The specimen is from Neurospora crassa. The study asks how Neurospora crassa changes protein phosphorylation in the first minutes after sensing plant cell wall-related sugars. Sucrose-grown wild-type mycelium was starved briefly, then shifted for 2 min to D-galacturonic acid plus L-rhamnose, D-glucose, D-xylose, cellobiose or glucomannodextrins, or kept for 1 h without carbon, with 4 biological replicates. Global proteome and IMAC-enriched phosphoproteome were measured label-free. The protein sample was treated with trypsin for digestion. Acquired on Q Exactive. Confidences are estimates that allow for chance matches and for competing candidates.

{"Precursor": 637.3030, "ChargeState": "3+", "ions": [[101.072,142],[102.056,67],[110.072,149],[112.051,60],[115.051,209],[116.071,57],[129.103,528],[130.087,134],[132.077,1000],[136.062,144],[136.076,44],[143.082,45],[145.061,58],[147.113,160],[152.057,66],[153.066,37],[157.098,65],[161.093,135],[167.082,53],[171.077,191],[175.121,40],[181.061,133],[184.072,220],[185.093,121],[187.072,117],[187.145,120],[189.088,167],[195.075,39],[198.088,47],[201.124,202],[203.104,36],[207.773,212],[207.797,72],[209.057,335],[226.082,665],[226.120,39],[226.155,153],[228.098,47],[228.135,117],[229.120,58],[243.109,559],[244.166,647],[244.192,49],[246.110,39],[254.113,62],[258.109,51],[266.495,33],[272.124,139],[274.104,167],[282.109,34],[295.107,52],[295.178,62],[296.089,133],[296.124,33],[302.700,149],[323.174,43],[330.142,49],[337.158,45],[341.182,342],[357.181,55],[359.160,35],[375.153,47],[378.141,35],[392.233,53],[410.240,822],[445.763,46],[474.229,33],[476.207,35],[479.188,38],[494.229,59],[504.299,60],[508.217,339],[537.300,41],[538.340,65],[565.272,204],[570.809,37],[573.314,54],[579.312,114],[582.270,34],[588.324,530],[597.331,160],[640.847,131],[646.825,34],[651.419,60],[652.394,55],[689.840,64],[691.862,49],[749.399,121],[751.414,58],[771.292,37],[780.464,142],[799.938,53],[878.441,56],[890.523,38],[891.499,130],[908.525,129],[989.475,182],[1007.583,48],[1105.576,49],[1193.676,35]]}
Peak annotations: y1 (147.11) | y2 (244.17) | y4 (508.22) | y6 (749.40) | y7 (878.44) | y9 (1105.58) | y12 2+ (689.84) | b2 (243.11) | b3 (330.14) | y1-H2O (129.10) | y1-NH3 (130.09) | y2-H2O (226.16) | y3-H3PO4 2+ (157.10) | y4-H3PO4 (410.24) | y5-H3PO4 (538.34) | y6-H3PO4 (651.42) | y7-H3PO4 (780.46) | y8-H3PO4 (908.53) | y8-NH3 (989.48) | y9-H3PO4 (1007.58) | y9-H3PO4 2+ (504.30) | y11-H3PO4 2+ (597.33) | y12-H3PO4 2+ (640.85) | b2-NH3 (226.08) | int(TSG-H2O) (228.10) | int(TSG) (246.11) | int(SGE) (274.10) | int(EVQ) (357.18) | int(TSGE) (375.15) | imm Q (101.07) | imm E (102.06)
Candidate: NQSTTSGEVQELKPS[+79.9663]PK - 99%
Modified residues: phosphorylation on S15; Elemental formula: C76H129N22O33P; Theoretical neutral mass: 1908.8830 Da; Mass error: +2.2 ppm; Cleavages seen: 9 of 16; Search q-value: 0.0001; Source protein: Rho GTPase activator Rga (NCU07688, V5INV2); Protein's organism: Neurospora crassa; Neutral mass: 1908.887 Da; Residues whose order the peaks leave open: N1-Q2, S6-E8, V9-Q10, L12-K13, P14-S15